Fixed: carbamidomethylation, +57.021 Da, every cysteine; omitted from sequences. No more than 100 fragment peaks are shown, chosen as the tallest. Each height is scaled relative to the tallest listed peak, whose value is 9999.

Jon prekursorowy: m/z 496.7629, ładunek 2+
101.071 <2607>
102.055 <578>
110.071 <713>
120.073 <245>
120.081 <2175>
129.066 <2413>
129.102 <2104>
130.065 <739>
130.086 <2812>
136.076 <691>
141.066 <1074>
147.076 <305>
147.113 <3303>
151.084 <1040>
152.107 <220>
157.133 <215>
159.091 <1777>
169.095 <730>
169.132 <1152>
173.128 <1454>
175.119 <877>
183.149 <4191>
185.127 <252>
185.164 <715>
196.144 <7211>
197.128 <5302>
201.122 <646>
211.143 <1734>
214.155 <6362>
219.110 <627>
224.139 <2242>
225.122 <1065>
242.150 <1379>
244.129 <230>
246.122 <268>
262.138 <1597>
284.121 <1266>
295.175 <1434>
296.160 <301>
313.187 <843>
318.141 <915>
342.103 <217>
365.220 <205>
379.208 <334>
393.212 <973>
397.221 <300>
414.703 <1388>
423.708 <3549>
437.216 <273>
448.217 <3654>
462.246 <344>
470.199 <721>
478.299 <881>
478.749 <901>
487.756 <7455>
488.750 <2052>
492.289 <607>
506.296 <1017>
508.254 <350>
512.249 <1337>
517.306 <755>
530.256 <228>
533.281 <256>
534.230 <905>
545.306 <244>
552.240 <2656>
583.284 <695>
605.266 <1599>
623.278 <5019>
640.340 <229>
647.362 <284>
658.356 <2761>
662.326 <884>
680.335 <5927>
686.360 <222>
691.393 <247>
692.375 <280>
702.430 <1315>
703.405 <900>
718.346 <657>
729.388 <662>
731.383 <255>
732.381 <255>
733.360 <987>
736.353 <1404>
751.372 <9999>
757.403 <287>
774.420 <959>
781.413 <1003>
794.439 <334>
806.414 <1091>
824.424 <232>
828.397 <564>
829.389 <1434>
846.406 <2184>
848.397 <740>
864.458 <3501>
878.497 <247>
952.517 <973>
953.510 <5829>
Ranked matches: not identified
Neutral mass: 991.511 Da

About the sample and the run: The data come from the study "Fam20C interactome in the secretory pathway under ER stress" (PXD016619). Source organism: Homo sapiens. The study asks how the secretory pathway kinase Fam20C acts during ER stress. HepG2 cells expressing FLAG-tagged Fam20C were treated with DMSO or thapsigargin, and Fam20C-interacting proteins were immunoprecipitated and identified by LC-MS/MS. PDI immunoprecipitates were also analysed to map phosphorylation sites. Sample details: strain: HepG2; material: cells; genotype: FLAG-tagged Fam20C overexpression; extract: anti-FLAG immunoprecipitation, in-gel digest. Protease for the digest: trypsin. The instrument was Q Exactive, and the fragmentation method was HCD.